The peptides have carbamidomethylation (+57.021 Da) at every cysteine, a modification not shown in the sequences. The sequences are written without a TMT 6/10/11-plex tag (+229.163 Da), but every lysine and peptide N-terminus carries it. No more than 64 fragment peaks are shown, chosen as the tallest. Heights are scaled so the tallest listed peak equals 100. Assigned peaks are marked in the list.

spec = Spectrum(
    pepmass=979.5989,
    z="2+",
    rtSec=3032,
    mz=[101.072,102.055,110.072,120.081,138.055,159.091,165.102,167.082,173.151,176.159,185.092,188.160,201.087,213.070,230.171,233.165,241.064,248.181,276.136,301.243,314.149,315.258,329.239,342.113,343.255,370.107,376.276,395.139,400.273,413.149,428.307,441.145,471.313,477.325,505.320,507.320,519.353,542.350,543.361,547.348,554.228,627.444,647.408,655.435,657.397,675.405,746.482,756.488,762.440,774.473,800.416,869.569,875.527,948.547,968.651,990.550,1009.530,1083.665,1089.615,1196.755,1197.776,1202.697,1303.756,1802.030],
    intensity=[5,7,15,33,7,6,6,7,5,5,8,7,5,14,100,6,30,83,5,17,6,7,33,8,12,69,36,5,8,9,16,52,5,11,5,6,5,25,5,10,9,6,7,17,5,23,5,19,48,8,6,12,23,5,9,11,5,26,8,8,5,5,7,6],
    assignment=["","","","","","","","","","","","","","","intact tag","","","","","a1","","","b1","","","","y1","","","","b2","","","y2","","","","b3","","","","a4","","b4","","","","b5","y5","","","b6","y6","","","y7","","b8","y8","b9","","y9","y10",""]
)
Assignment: VVNLTLVDLPGMTK (near certain, 99%)
Mods: only the fixed ones
Molecular formula: C83[13C]8H158N18[15N]2O24S
Theoretical neutral mass: 1957.1688 Da
Termini: one end was not made by the enzyme

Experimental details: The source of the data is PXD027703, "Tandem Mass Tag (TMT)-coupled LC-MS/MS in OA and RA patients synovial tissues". The sample under study is from Homo sapiens. Conditions of this sample: run type: fraction series; material: synovial tissue; mixed groups: rheumatoid arthritis pools and osteoarthritis pools; extract: high pH reversed-phase peptide fraction. The proteins had been digested by trypsin. The peptide ions were fragmented by HCD; the mass spectrometer was Q Exactive.